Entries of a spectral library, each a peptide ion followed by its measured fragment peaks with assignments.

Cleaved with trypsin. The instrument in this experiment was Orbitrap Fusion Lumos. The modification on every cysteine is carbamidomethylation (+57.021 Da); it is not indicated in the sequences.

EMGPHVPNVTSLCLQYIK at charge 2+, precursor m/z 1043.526
110.071 10 Imm-H
129.102 8 y1-H2O
133.043 12 Imm-C(cam)
136.076 11 Imm-Y
147.112 14 y1
212.102 8 int PN
235.118 21 int PH
260.197 12 y2
274.124 16 int LC
292.139 17 int GPH
314.170 8
363.214 10
402.181 14 int CLQ
412.222 8 int PNVT
423.259 20 y3
506.217 40
524.232 20 a5
534.212 56 b5-H2O
551.320 13 y4
552.222 57 b5
557.267 12
575.276 10 b11²⁺
594.327 9
605.279 35
623.295 92 b12-NH3²⁺
633.288 14 b6-H2O
651.290 80 b6
666.333 8
772.365 9
824.440 15 y6
885.454 8
902.496 9
961.448 11 b9
1013.517 13
1101.654 9
1125.599 10 y9
1131.522 23 b11-H2O
1366.756 9
1422.651 12 b13
1435.756 100 y12
Confidence: confident

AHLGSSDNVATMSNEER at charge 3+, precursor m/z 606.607
104.053 5 Imm-M
110.070 4 Imm-H
147.111 3
157.097 5
173.091 3 int AT
175.118 10 y1
181.107 4 a2
192.076 5
205.099 5
209.103 23 b2
226.118 10
239.114 5
304.160 12 y2
322.186 13 b3
341.182 5
342.184 9
357.248 8
466.239 4 b5
547.245 10 y4
574.244 4
634.277 56 y5
668.297 20 b7
748.298 3 y6-NH3
754.340 8
764.326 3 b8-H2O
765.316 43 y6
782.340 100 b8
822.346 3 b16²⁺
836.386 5
848.357 4 y7-H2O
849.343 3 y7-NH3
853.411 11 a9
866.364 76 y7
881.410 18 b9
919.388 39 y8-H2O
937.402 58 y8
952.448 7 b10
973.492 3
974.488 9
1035.475 8 b11-H2O
Confidence: confident